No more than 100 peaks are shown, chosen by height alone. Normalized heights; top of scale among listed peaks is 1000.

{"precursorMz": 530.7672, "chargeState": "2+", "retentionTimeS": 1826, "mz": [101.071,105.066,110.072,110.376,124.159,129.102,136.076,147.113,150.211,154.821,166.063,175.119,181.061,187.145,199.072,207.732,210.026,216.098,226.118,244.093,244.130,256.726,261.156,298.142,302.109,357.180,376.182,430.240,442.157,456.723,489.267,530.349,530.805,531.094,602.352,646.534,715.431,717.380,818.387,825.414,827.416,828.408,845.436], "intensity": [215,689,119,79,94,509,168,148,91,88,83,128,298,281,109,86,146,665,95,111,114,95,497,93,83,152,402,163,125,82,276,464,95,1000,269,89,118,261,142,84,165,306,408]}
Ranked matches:
  SQQDIIDNK (secure)
Formula: C43H73N13O18
Precursor error: +0.2 ppm
Intensity explained: 47%
Measured neutral mass: 1059.520 Da
Stretches of unproven order: S1-Q2
Explained peaks:
101.071: imm. Q
129.102: y1-H2O
147.113: y1
199.072: b2-NH3
216.098: b2
244.093: internal QD
244.130: y2-NH3
261.156: y2
357.180: internal QDI
376.182: y3
442.157: b4-NH3
489.267: y4
602.352: y5
717.380: y6
828.408: y7-NH3
845.436: y7

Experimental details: Protein cleavage by trypsin. Acquired on Q Exactive with HCD.